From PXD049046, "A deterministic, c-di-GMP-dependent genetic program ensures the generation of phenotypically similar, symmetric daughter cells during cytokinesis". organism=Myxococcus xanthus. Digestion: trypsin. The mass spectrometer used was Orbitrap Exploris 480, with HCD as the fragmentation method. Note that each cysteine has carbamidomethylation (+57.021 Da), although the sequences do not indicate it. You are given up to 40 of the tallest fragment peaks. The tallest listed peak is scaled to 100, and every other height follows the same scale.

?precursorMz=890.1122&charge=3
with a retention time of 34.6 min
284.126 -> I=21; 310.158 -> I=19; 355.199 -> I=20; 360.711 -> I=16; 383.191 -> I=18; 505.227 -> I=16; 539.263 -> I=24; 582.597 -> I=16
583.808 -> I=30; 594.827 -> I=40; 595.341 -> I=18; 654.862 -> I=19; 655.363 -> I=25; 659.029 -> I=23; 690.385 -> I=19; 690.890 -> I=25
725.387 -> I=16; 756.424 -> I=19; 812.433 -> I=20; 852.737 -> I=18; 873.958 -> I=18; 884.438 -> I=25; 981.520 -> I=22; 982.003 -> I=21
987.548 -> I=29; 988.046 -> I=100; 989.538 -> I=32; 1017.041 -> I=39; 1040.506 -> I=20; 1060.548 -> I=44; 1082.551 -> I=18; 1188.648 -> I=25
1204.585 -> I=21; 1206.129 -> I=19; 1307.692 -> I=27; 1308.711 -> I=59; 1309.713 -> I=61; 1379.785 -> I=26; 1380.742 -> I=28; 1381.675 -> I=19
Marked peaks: 1060.548 = y10; 1188.648 = y11; 594.827 = y11^2+; 873.958 = y16^2+; 981.520 = y18^2+; 1017.041 = y19^2+; 1082.551 = y20^2+; 1204.585 = y22^2+; 505.227 = b4; 1040.506 = b19^2+; 884.438 = p-NH3^3+
Leading candidate: LFDEMASKCDALVKADADVLESIK
Estimated confidence: low
Not ruled out: LFDEMASKCDALVKADADVIESIK (low)
Mass alone cannot separate the I and L versions.